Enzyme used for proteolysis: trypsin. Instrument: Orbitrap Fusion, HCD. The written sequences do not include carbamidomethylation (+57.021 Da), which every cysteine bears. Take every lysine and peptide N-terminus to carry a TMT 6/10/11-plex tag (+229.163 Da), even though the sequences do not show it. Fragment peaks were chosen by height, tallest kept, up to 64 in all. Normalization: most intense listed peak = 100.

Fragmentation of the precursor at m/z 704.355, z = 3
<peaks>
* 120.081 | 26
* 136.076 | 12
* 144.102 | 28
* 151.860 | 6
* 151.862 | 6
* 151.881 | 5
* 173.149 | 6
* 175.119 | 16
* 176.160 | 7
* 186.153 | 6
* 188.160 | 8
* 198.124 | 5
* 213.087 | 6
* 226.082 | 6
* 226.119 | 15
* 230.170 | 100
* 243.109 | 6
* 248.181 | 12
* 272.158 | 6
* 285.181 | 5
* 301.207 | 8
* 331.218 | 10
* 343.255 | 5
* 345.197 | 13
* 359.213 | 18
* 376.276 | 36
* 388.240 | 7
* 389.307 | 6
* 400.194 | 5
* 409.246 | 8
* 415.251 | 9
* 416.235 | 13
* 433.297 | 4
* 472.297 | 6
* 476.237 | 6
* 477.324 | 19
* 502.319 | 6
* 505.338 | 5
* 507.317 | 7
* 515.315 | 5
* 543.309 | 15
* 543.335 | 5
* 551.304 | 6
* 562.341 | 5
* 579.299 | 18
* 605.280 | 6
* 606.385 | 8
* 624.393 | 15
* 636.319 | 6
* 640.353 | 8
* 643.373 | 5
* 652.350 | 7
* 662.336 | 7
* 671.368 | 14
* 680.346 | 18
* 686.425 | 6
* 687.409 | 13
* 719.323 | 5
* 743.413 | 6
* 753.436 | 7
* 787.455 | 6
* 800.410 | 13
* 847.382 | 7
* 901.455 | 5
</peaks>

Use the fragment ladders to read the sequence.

With m/z 704.355 and charge 3+, the precursor has a neutral mass of 2110.043 Da.

y ladder, starting at 19.018 for water plus a proton, read from the C-terminus:
y1 376.276: +357.258 = K(+229.16)
y2 477.324: +101.048 = T
y3 624.393: +147.069 = F
y4 787.455: +163.062 = Y
Delta mass, final y ion to intact peptide (MH+): 1323.60 = residues not identified by this step

b series, N-terminal end first, starting from the mass of a proton (1.007):
b1 301.207: +300.200 = A with the terminal +229.16
b2 415.251: +114.044 = N
b3 543.309: +128.058 = Q
b4 671.368: +128.059 = Q
b5 800.410: +129.042 = E
b6 901.455: +101.045 = T

Between the cleavages of b 901.455 and y 787.455, by the precursor mass: 423.15 = residues not identified by this step

These singly charged ions give only part of the sequence: ANQQET<423.15>YFTK.

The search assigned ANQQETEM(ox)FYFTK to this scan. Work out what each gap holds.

EM(ox)F weighs 423.146, for the gap of 423.15.
The whole peptide comes to 2110.045 Da, against 2110.043 measured.

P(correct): 0.99
Annotated peaks: 120.081 [imm(F)], 136.076 [imm(Y)], 230.170 [cleaved tag], 301.207 [b1], 376.276 [y1], 415.251 [b2], 477.324 [y2], 515.315 [a3], 543.309 [b3], 606.385 [y3-H2O], 624.393 [y3], 643.373 [a4], 671.368 [b4], 787.455 [y4], 800.410 [b5], 901.455 [b6]